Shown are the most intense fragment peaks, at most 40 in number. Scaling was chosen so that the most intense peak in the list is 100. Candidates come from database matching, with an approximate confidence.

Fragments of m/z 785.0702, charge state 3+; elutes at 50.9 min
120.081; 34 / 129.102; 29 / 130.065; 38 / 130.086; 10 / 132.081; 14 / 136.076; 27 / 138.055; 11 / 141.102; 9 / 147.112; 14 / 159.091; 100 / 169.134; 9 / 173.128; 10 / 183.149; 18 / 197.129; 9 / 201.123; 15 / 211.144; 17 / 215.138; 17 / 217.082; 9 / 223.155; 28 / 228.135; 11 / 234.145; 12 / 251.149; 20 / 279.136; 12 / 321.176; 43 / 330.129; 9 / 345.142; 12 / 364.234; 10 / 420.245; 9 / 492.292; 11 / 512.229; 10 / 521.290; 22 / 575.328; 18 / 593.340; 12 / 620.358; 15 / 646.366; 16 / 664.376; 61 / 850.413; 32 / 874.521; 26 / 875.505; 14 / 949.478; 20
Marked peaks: y1 147.112 | y2 234.145 | y3 321.176 | y4 420.245 | y5 521.290 | y6 620.358 | y8 850.413 | y9 949.478 | b2 251.149 | b3 364.234 | b5 492.292 | b6 593.340 | b7 664.376 | y1-H2O 129.102 | y1-NH3 130.086 | b6-H2O 575.328 | b7-H2O 646.366 | a2 223.155 | internal-VT-CO 173.128 | internal-PL-CO 183.149 | internal-VT 201.123 | internal-PL 211.144 | internal-SE 217.082 | internal-QV 228.135 | internal-VDD 330.129 | internal-SEQ 345.142 | imm. W 159.091
Interpretation: HIIGATAPLWSEQVDDVTVSSK
Confidence: 99%
Modified residues: none; Mass error: -3.1 ppm; Share of listed intensity explained: 72%; Backbone bonds with an ion: 13 of 21; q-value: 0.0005; Observed mass: 2352.189 Da

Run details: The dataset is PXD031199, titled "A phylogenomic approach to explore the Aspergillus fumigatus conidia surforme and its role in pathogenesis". Experimental condition: material: conidial surface peptides (trypsin shaving); medium: potato dextrose agar. Cleavage enzyme: trypsin. What were the spectra measured on? Q Exactive HF.